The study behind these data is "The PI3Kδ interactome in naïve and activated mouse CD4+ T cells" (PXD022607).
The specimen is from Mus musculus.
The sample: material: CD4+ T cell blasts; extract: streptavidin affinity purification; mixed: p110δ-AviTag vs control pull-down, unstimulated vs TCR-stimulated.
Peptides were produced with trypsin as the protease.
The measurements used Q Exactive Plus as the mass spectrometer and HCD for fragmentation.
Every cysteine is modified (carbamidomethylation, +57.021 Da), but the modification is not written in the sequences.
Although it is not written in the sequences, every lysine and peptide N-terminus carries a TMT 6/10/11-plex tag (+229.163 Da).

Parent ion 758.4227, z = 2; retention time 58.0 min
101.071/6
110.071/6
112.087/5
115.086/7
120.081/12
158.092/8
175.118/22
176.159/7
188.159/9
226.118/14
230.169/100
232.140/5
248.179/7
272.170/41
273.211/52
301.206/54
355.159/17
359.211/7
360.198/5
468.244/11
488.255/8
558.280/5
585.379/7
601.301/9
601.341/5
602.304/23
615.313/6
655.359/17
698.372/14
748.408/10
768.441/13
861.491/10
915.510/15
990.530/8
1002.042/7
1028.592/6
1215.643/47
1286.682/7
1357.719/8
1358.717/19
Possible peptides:
1) EELFIEQK with a sodium ion in place of a proton (+21.982 Da); the site is not settled - fairly confident
Protein match: U3 small nucleolar RNA-associated protein NOL7 (Nol7, Q9D7Z3)
Peak annotations: 230.169 -> intact tag, 655.359 -> y3, 915.510 -> y5, 768.441 -> y4, 120.081 -> immonium F, 748.408 -> b4, 861.491 -> b5, 488.255 -> b2, 359.211 -> b1, 1028.592 -> y6, 101.071 -> immonium Q, 601.341 -> b3